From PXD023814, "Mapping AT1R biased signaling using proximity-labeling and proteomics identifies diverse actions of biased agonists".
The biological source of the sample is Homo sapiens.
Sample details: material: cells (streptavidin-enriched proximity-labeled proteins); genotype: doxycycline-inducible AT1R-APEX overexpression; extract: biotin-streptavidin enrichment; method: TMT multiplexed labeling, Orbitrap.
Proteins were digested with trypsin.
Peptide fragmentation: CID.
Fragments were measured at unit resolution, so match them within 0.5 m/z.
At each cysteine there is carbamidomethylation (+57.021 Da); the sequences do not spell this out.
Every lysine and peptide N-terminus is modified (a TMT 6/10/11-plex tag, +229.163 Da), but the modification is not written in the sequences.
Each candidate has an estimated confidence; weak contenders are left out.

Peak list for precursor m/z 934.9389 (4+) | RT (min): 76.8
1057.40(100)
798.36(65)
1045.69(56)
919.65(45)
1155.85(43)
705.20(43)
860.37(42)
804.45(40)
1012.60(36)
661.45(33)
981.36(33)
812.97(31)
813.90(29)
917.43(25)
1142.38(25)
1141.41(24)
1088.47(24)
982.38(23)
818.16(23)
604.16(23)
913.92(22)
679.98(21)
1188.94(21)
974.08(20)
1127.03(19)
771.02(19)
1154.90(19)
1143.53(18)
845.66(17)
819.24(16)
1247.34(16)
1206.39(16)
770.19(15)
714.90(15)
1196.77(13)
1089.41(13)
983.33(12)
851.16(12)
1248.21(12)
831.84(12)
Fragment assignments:
604.16  y_5
818.16  y_7 +DV
981.36  y_8 +Y
1141.41  y_9 +C
714.90  y_11^2 +TW
812.97  y_13^2 +PV
1154.90  b_17^2
982.38  y_8 isotope
Likeliest peptide: SMLLNYQHHWIVDNMPVTWCYDVEDGQR as its M+1 isotope [0.35]; or SMLLN[+0.9840]YQHHWIVDNMPVTWCYDVEDGQR [0.10]; or SMLLNYQHHWIVDN[+0.9840]MPVTWCYDVEDGQR [0.05]